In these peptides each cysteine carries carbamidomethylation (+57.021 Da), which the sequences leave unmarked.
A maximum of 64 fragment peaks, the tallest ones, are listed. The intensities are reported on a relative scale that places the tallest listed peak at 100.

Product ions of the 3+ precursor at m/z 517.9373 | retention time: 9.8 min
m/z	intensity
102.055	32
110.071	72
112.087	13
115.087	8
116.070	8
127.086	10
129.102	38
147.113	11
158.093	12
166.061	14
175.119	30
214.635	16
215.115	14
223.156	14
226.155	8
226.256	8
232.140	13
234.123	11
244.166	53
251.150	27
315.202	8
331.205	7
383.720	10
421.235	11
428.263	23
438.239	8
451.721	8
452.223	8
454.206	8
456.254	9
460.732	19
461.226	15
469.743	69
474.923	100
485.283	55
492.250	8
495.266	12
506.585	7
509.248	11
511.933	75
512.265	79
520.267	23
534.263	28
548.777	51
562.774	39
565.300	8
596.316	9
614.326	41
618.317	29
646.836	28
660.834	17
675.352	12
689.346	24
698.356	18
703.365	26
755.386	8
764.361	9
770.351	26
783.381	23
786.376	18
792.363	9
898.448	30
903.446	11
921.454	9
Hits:
  EGLRGPRGDQ(+0.98)GPVGR - near certain, 99%
Elemental formula: C63H106N24O22 | Monoisotopic mass: 1550.7914 Da | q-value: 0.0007 | Protein match: Collagen alpha-2(I) chain (COL1A2, P08123) | Residues: 816-830 | Taxon: Homo sapiens | Precursor neutral mass: 1550.790 Da | Stretches of unproven order: G2-R4, P6-R7, G8-D9
Explained peaks: 102.055 -> a1; 112.087 -> imm. R-NH3; 158.093 -> y1-NH3; 175.119 -> y1; 214.635 -> y4^2; 215.115 -> y2-NH3; 232.140 -> y2; 331.205 -> y3; 383.720 -> b7^2; 428.263 -> y4; 456.254 -> b4; 460.732 -> b9-H2O^2; 461.226 -> b9-NH3^2; 469.743 -> b9^2; 474.923 -> y14^3; 485.283 -> y5; 495.266 -> b5-H2O; 511.933 -> p-H2O^3; 512.265 -> p-NH3^3; 520.267 -> y10^2; 534.263 -> b10^2; 548.777 -> y11^2; 562.774 -> b11^2; 614.326 -> y6; 618.317 -> y12-NH3^2; 660.834 -> b13^2; 689.346 -> b14^2; 703.365 -> y14-NH3^2; 786.376 -> y8; 921.454 -> b9-NH3

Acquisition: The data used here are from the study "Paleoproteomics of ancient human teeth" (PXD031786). The material is from Homo sapiens. Recorded for this sample: material: ancient tooth. For digestion, trypsin was used. Tandem mass spectra were obtained on Orbitrap Exploris 480.